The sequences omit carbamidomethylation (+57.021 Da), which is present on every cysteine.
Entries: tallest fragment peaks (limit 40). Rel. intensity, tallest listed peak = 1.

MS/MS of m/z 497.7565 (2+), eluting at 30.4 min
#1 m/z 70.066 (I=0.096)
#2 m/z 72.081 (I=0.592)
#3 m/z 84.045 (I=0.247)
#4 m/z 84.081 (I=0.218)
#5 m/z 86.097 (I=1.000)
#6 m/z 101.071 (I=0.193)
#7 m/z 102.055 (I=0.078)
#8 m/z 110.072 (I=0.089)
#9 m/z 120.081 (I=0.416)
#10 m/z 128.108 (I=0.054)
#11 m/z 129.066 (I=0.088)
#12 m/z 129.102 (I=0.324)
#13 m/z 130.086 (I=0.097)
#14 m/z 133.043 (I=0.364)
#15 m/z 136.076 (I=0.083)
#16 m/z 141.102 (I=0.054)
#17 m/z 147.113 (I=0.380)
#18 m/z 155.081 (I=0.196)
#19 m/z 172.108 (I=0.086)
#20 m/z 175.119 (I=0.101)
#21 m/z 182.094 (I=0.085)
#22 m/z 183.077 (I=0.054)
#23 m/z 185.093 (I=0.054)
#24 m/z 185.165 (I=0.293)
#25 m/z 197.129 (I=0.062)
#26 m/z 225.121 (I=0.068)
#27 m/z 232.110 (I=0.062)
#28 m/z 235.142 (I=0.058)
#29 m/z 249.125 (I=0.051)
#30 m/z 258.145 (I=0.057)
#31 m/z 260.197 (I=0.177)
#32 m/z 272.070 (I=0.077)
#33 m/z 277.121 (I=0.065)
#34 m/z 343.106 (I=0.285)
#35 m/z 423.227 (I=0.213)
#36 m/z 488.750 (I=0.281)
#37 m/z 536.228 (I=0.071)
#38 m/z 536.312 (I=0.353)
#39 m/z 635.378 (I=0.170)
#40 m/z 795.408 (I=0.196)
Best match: QACVLM[Dioxidation]IK
Estimated probability: 0.90
Molecular formula: C41H75N11O13S2 | Monoisotopic mass: 993.4987 Da | Bonds covered: 6 of 7 | Protein: Myosin-9 (MYH9, P35579) | Position in protein: 738-745 | Observed mass: 993.498 Da | Order taken from the database: Q1-A2
Peak assignments:
147.113  y1
260.197  y2
423.227  y3
536.312  y4
635.378  y5
795.408  y6
129.102  y1-H2O
130.086  y1-NH3
182.094  b2-H2O
183.077  b2-NH3
343.106  b3-NH3
101.071  a1
172.108  a2
488.750  parent-H2O^2
249.125  internal-LM[Dioxidation]-CO
277.121  internal-LM[Dioxidation]
72.081  immonium V
84.045  immonium Q-NH3
84.081  immonium K-NH3
86.097  immonium L/I
133.043  immonium C(cam)

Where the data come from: In terms of species, the sample is from Homo sapiens. The protease used was trypsin. How were the spectra acquired? On Q Exactive HF, using HCD.